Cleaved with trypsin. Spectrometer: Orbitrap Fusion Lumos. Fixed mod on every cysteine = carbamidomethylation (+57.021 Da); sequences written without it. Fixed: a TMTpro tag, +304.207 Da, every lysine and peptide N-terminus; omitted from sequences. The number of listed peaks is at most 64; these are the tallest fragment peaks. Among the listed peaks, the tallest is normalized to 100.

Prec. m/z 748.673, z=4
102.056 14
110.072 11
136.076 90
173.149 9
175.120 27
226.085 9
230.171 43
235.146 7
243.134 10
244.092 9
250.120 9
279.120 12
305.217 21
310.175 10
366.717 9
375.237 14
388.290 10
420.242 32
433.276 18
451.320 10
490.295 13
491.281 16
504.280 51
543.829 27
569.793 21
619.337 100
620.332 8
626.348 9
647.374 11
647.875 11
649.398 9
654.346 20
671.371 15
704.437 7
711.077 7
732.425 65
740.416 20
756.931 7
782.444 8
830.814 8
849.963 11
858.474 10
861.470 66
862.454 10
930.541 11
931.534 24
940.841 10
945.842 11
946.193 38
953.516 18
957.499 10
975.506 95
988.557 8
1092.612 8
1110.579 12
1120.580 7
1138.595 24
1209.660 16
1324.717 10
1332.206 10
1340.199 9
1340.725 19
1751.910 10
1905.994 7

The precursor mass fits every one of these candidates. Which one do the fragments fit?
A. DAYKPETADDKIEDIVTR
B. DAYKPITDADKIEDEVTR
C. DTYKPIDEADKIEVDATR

Choose B, DAYKPITDADKIEDEVTR. Match counts for b and y ions: 8 for A, 14 for B and 2 for C.

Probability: 0.99
Ion assignments: 102.056 -> immonium E, 136.076 -> immonium Y, 175.120 -> y1, 305.217 -> tag ion, 375.237 -> y3, 420.242 -> b1, 491.281 -> b2, 504.280 -> y4, 543.829 -> b4++, 626.348 -> a3, 647.374 -> y8++, 647.875 -> y8++ 13C, 654.346 -> b3, 711.077 -> b11+++, 740.416 -> y10++, 756.931 -> b8++, 849.963 -> b10++, 953.516 -> y14++, 1905.994 -> y14